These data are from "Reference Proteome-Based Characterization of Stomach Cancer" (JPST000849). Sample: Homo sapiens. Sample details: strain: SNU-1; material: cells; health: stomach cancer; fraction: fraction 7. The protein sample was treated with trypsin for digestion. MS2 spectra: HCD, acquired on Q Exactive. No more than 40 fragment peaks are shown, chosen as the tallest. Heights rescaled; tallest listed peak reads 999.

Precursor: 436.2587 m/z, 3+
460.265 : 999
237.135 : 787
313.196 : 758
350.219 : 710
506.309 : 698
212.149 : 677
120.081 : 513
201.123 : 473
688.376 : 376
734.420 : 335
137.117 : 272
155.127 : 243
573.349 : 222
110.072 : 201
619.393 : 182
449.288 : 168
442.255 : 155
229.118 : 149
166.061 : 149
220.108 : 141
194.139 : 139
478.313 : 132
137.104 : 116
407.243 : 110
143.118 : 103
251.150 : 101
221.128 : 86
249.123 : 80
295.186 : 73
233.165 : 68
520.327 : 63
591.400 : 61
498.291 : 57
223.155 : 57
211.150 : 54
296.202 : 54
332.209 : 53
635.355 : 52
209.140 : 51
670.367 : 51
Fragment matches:
155.127 y1+ +K[Label:13C(6)15N(2)]
212.149 y2+ +G
313.196 y3+ +T
460.265 y4+ +F
573.349 y5+ +I
688.376 y6+ +D
237.135 b2+ +VH
350.219 b3+ +L
449.288 b4+ +V
506.309 b5+ +G
619.393 b6+ +I
734.420 b7+ +D
137.117 y1-H2O+
194.139 y2-H2O+
295.186 y3-H2O+
442.255 y4-H2O+
670.367 y6-H2O+
332.209 b3-H2O+
209.140 a2+
478.313 a5+
591.400 a6+
201.123 int ID-CO
221.128 int FT-CO
223.155 int HL-CO
229.118 int ID
249.123 int FT
251.150 int HL
407.243 int HLVG
110.072 Imm-H
120.081 Imm-F
Proposed sequence: VHLVGIDIFTGK[Label:13C(6)15N(2)] (high)
Calculated mass: 1305.7536 Da; Intensity explained: 91%; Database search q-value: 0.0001